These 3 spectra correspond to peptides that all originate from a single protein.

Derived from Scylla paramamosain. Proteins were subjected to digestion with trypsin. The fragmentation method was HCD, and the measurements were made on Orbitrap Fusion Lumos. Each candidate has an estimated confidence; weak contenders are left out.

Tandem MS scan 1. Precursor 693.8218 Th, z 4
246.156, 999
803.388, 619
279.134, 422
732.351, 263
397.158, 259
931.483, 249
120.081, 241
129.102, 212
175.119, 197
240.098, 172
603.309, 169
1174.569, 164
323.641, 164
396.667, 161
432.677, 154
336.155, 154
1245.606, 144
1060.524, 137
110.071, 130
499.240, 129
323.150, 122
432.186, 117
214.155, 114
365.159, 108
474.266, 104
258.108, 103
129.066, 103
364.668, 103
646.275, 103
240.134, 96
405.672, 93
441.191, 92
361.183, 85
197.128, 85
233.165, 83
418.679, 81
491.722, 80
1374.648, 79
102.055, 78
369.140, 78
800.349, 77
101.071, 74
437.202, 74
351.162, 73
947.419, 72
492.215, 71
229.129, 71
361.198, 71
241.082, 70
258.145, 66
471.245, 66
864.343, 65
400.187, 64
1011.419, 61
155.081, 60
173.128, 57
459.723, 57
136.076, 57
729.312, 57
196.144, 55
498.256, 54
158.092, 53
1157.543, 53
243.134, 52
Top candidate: QIHHM(ox)M(ox)AFIEQEANEKAEEIDAR (0.99)
Interpreted peaks:
a1	101.071
imm(E)	102.055
imm(H)	110.071
imm(F)	120.081
y1-17	158.092
y1	175.119
a2	214.155
y2-17	229.129
int(EQ-18)	240.098
int(EK-18)	240.134
int(IE)	243.134
y2	246.156
int(EQ)	258.108
int(EK)	258.145
b5-18^2+	323.150
b5-17^2+	323.641
y3	361.183
b3-18	361.198
b6-18^2+	396.667
b6-17^2+	397.158
b6^2+	405.672
b7-18^2+	432.186
b7-17^2+	432.677
b7^2+	441.191
y4	474.266
b4-18	498.256
b4-17	499.240
y5	603.309
b5-17	646.275
y6	732.351
y7	803.388
b7-17	864.343
y8	931.483
b8-17	1011.419
y9	1060.524
y10-17	1157.543
y10	1174.569
y11	1245.606
y12	1374.648

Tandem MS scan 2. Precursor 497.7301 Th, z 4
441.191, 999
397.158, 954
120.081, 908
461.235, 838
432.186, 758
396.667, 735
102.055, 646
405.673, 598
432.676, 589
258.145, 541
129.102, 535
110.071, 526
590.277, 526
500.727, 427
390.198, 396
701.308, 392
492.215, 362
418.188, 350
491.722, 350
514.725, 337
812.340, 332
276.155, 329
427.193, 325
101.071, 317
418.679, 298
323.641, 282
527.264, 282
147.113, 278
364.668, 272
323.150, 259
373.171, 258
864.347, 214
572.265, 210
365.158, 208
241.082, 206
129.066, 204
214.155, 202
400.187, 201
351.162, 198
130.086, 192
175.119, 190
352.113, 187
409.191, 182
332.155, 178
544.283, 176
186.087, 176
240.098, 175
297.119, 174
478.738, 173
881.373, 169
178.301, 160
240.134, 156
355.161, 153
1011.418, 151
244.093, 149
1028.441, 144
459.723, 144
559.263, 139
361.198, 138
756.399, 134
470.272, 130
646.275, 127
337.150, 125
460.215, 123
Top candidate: QIHHM(ox)M(ox)AFIEQEANEK (0.99)
Interpreted peaks:
a1	101.071
imm(E)	102.055
imm(H)	110.071
imm(F)	120.081
y1-18	129.102
y1-17	130.086
y1	147.113
int(AN)	186.087
a2	214.155
int(NE)	244.093
y2-18	258.145
y2	276.155
b5-18^2+	323.150
b5-17^2+	323.641
b5^2+	332.155
y6-17^2+	351.162
b3-18	361.198
y3-17	373.171
y3	390.198
b6-18^2+	396.667
b6-17^2+	397.158
b6^2+	405.673
b7-18^2+	432.186
b7-17^2+	432.676
b7^2+	441.191
y4	461.235
b8^2+	514.725
y5-18	572.265
y5	590.277
b5-17	646.275
y6-17	701.308
b7-17	864.347
b7	881.373
b8-17	1011.418
b8	1028.441

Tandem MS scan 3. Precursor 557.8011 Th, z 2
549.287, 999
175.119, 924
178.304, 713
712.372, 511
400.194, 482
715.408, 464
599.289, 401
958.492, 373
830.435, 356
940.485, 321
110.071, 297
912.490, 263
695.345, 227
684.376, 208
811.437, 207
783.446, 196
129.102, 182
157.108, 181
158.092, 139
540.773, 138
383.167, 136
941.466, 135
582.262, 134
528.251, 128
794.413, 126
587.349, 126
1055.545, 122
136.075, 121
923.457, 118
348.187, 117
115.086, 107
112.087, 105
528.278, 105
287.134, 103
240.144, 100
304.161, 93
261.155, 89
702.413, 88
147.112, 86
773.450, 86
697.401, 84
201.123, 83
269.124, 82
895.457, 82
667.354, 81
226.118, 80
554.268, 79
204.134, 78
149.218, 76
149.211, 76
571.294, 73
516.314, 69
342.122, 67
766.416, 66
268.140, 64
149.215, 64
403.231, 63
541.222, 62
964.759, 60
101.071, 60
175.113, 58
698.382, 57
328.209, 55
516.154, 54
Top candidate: RQDQALVER (0.99)
Interpreted peaks:
imm(Q)	101.071
imm(R-17)	112.087
y1-18	157.108
y1-17	158.092
y1	175.119
b2-17	268.140
y2-17	287.134
y2	304.161
b3-17	383.167
b3	400.194
y3	403.231
y4	516.314
b4	528.251
parent-17^2+	549.287
a5	571.294
b5-17	582.262
y5	587.349
b5	599.289
a6	684.376
b6-17	695.345
y6-18	697.401
y6-17	698.382
b6	712.372
y6	715.408
a7	783.446
b7-17	794.413
b7	811.437
y7	830.435
a8	912.490
b8-17	923.457
b8	940.485
y8-17	941.466
y8	958.492

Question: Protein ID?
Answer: Uncharacterized protein (O3P69_015884, A0AAW0T7W8).

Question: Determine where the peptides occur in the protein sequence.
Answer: QIHHMMAFIEQEANEK (11-26), QIHHMMAFIEQEANEKAEEIDAR (11-33), RQDQALVER (138-146).

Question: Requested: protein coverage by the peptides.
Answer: covered=32; length=227 residues; coverage=14%